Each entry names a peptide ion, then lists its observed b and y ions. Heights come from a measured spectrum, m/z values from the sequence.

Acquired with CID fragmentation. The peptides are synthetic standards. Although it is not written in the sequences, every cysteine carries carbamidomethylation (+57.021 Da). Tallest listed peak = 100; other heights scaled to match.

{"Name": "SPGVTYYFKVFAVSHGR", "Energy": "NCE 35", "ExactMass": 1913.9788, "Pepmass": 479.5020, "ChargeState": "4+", "mz_array": [175.119, 185.092, 185.103, 228.619, 232.140, 242.114, 258.473, 278.154, 291.496, 313.672, 334.194, 341.182, 369.199, 383.217, 387.206, 436.741, 442.230, 456.231, 491.926, 500.788, 522.263, 555.300, 558.631, 571.798, 574.322, 580.963, 605.293, 609.990, 626.337, 645.332, 655.854, 680.850, 730.385, 737.385, 768.356, 773.405, 787.909, 837.444, 842.430, 865.954, 872.474, 915.425, 1043.520, 1142.588, 1147.637, 1360.694], "intensity_array": [4, 64, 64, 22, 9, 12, 4, 10, 3, 20, 2, 16, 19, 8, 17, 25, 9, 47, 25, 13, 3, 100, 47, 72, 32, 2, 12, 49, 25, 3, 73, 16, 13, 49, 6, 11, 73, 1, 1, 2, 3, 5, 1, 1, 1, 1], "annotation": ["y(1)", "b(2)", "y(3)^2+", "y(4)^2+", "y(2)", "b(3)", "y(7)^3+", "y(5)^2+", "y(8)^3+", "y(6)^2+", "y(9)^3+", "b(4)", "y(3)", "y(10)^3+", "y(7)^2+", "y(8)^2+", "b(5)", "y(4)", "y(12)^3+", "y(9)^2+", "b(9)^2+", "y(5)", "y(14)^3+", "b(10)^2+", "y(10)^2+", "b(16)^3+", "b(6)", "y(16)^3+", "y(6)", "b(11)^2+", "y(11)^2+", "b(12)^2+", "b(13)^2+", "y(12)^2+", "b(7)", "y(7)", "y(13)^2+", "y(14)^2+", "b(15)^2+", "y(15)^2+", "y(8)", "b(8)", "b(9)", "b(10)", "y(10)", "b(12)"]}

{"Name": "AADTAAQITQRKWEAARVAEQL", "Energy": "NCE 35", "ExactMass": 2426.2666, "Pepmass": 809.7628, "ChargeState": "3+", "mz_array": [258.108, 260.160, 358.208, 359.156, 389.203, 429.246, 430.193, 460.240, 493.767, 501.230, 559.309, 564.294, 586.807, 628.341, 629.289, 650.854, 715.410, 721.381, 728.905, 742.373, 785.902, 786.447, 792.934, 821.421, 843.421, 843.458, 856.939, 857.484, 900.000, 934.990, 964.029, 971.479, 984.524, 986.527, 999.548, 1020.043, 1035.066, 1084.564, 1085.590, 1127.580, 1143.104, 1148.593, 1172.606, 1178.622, 1255.675, 1300.701, 1441.755, 1570.797], "intensity_array": [3, 1, 1, 7, 1, 1, 8, 1, 1, 6, 1, 2, 2, 6, 8, 4, 6, 29, 21, 9, 12, 26, 10, 3, 53, 53, 3, 24, 44, 16, 51, 4, 14, 30, 100, 36, 50, 53, 47, 6, 33, 26, 26, 2, 9, 2, 1, 1], "annotation": ["b(3)", "y(2)", "y(6)^2+", "b(4)", "y(3)", "y(8)^2+", "b(5)", "y(4)", "y(9)^2+", "b(6)", "y(5)", "b(11)^2+", "y(10)^2+", "b(12)^2+", "b(7)", "y(11)^2+", "y(6)", "b(13)^2+", "y(12)^2+", "b(8)", "b(14)^2+", "y(7)", "y(13)^2+", "b(15)^2+", "b(9)", "y(14)^2+", "b(16)^2+", "y(8)", "y(15)^2+", "b(17)^2+", "y(16)^2+", "b(10)", "b(18)^2+", "y(9)", "y(17)^2+", "b(19)^2+", "y(18)^2+", "b(20)^2+", "y(19)^2+", "b(11)", "y(20)^2+", "b(21)^2+", "y(10)", "y(21)^2+", "b(12)", "y(11)", "b(13)", "b(14)"]}

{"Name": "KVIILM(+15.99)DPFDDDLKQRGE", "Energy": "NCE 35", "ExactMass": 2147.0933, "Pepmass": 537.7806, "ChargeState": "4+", "mz_array": [148.060, 171.131, 181.095, 205.082, 228.171, 244.145, 245.124, 282.487, 284.215, 309.172, 341.255, 357.733, 359.172, 361.183, 365.714, 408.195, 415.246, 423.227, 440.546, 454.339, 463.773, 478.888, 480.741, 489.242, 527.900, 537.307, 538.254, 553.960, 565.595, 567.423, 594.820, 596.646, 603.289, 611.789, 617.337, 640.984, 648.680, 652.334, 660.315, 667.687, 714.458, 717.828, 730.421, 766.389, 791.346, 829.485, 830.437, 845.448, 847.888, 894.466, 904.430, 926.538, 960.474, 1001.027, 1073.606, 1075.501, 1418.687], "intensity_array": [1, 1, 1, 1, 2, 1, 1, 1, 1, 1, 15, 27, 2, 1, 14, 1, 16, 2, 82, 18, 4, 17, 4, 14, 16, 1, 1, 1, 1, 29, 1, 1, 18, 8, 1, 4, 1, 1, 74, 1, 5, 100, 1, 1, 19, 17, 8, 1, 1, 1, 1, 1, 1, 1, 1, 1, 1], "annotation": ["y(1)", "b(3)^2+", "y(3)^2+", "y(2)", "b(2)", "y(6)^3+", "y(4)^2+", "y(7)^3+", "b(5)^2+", "y(5)^2+", "b(3)", "b(6)^2+", "y(9)^3+", "y(3)", "y(6)^2+", "y(10)^3+", "b(7)^2+", "y(7)^2+", "y(11)^3+", "b(4)", "b(8)^2+", "y(12)^3+", "y(8)^2+", "y(4)", "y(13)^3+", "b(9)^2+", "y(9)^2+", "b(14)^3+", "y(14)^3+", "b(5)", "b(10)^2+", "b(15)^3+", "y(15)^3+", "y(10)^2+", "y(5)", "y(16)^3+", "b(16)^3+", "b(11)^2+", "y(11)^2+", "b(17)^3+", "b(6)", "y(12)^2+", "y(6)", "b(13)^2+", "y(13)^2+", "b(7)", "b(14)^2+", "y(7)", "y(14)^2+", "b(15)^2+", "y(15)^2+", "b(8)", "y(8)", "b(17)^2+", "b(9)", "y(9)", "b(12)"]}

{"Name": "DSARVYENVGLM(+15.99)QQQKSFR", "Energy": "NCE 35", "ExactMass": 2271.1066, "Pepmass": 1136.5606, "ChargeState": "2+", "mz_array": [322.187, 409.219, 430.204, 529.273, 537.314, 546.259, 591.308, 602.801, 665.373, 669.353, 676.319, 692.336, 726.375, 740.348, 793.432, 804.378, 821.379, 868.407, 872.428, 921.490, 932.455, 935.422, 1034.490, 1035.531, 1049.505, 1079.047, 1091.512, 1181.609, 1204.596, 1238.631, 1337.699, 1351.631, 1451.742, 1479.690, 1580.785, 1607.748, 1735.807, 1743.848, 1842.917, 1863.902, 1950.934], "intensity_array": [1, 6, 8, 4, 5, 1, 1, 1, 8, 1, 1, 8, 1, 1, 15, 5, 61, 1, 2, 15, 2, 17, 22, 13, 21, 100, 9, 2, 14, 7, 9, 4, 29, 3, 2, 3, 3, 2, 3, 1, 1], "annotation": ["y(2)", "y(3)", "b(4)", "b(5)", "y(4)", "b(10)^2+", "y(9)^2+", "b(11)^2+", "y(5)", "y(11)^2+", "b(12)^2+", "b(6)", "y(12)^2+", "b(13)^2+", "y(6)", "b(14)^2+", "b(7)", "b(15)^2+", "y(14)^2+", "y(7)", "b(16)^2+", "b(8)", "b(9)", "y(17)^2+", "b(18)^2+", "y(18)^2+", "b(10)", "y(9)", "b(11)", "y(10)", "y(11)", "b(12)", "y(12)", "b(13)", "y(13)", "b(14)", "b(15)", "y(14)", "y(15)", "b(16)", "b(17)"]}

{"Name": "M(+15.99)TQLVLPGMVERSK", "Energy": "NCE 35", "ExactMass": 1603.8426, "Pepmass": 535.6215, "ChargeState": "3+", "mz_array": [195.627, 234.145, 249.090, 260.148, 309.682, 375.202, 377.149, 390.246, 403.713, 452.239, 490.233, 508.781, 519.289, 558.316, 589.301, 614.858, 618.357, 678.887, 686.360, 702.385, 729.411, 729.876, 749.397, 799.438, 806.419, 856.460, 903.472, 987.500, 1016.556, 1086.569, 1115.624, 1215.611], "intensity_array": [1, 2, 11, 4, 3, 1, 7, 6, 2, 61, 12, 100, 13, 37, 5, 69, 9, 91, 4, 8, 29, 29, 2, 1, 4, 1, 7, 1, 1, 1, 1, 1], "annotation": ["y(3)^2+", "y(2)", "b(2)", "y(4)^2+", "y(5)^2+", "y(6)^2+", "b(3)", "y(3)", "y(7)^2+", "y(8)^2+", "b(4)", "y(9)^2+", "y(4)", "y(10)^2+", "b(5)", "y(11)^2+", "y(5)", "y(12)^2+", "b(12)^2+", "b(6)", "y(13)^2+", "b(13)^2+", "y(6)", "b(7)", "y(7)", "b(8)", "y(8)", "b(9)", "y(9)", "b(10)", "y(10)", "b(11)"]}